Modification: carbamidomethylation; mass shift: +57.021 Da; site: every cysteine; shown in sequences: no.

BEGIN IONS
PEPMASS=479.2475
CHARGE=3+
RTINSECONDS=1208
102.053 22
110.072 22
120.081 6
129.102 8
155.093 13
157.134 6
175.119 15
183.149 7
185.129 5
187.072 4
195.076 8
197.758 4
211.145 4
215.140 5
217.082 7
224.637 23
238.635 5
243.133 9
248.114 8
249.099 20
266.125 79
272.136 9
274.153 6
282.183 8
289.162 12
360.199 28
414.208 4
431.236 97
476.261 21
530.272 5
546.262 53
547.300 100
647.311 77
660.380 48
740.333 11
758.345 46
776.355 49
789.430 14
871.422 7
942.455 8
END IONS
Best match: HQPIAIETDAANR (99%)
Modified residues: none
Formula: C60H98N20O21
Monoisotopic mass: 1434.7215 Da
Explained intensity: 91%
Backbone bonds with an ion: 10 of 12
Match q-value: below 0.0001
Peaks accounted for: 547.300 -> b(5), 431.236 -> y(4), 266.125 -> b(2), 647.311 -> y(6), 546.262 -> y(5), 776.355 -> y(7), 660.380 -> b(6), 758.345 -> y(7)-H2O, 360.199 -> y(3), 102.053 -> immonium E, 110.072 -> immonium H, 476.261 -> b(4), 249.099 -> b(2)-NH3, 175.119 -> y(1), 789.430 -> b(7), 289.162 -> y(2), 272.136 -> y(2)-NH3, 243.133 -> IE internal, 282.183 -> PIA internal, 248.114 -> b(2)-H2O, 217.082 -> TD internal, 871.422 -> y(8)-H2O, 183.149 -> PI-CO internal, 157.134 -> IA-CO internal, 274.153 -> b(5) 2+, 238.635 -> b(4) 2+, 215.140 -> IE-CO internal, 530.272 -> b(5)-NH3, 185.129 -> IA internal, 187.072 -> DA internal, 414.208 -> y(4)-NH3, 211.145 -> PI internal

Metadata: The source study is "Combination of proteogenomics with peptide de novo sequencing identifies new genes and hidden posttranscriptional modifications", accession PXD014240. Sample from Sordaria macrospora. Protease: trypsin.